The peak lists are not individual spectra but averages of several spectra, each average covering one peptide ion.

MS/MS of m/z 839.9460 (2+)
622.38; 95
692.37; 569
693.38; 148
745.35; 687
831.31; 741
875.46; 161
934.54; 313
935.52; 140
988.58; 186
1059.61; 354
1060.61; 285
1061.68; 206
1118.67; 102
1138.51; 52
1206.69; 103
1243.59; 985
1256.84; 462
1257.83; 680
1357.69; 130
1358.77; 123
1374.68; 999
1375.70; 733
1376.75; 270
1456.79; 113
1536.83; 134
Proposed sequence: (+304.21)-MANAIETAVNQGR [high, 90%]
Modifications: an iTRAQ 8-plex tag on the N-terminus
Calculated mass: 1677.8775 Da
Bonds covered: 3 of 12
From protein: Protein TIC110, chloroplastic (TIC110, Q8LPR9)
Organism: Arabidopsis thaliana
Order not shown by the fragments: A2-A4, I5-E6, T7-R13
Annotation:
mz,ion
622.38,y_12++
692.37,b_4
693.38,b_4 M+1
745.35,y_7
831.31,p-H2O++
934.54,b_6
935.52,b_6 M+1
1243.59,y_12

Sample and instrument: Sampled organism(s): Arabidopsis thaliana. Fragmentation technique: CID. Fragments were measured at unit resolution, so match them within 0.5 m/z.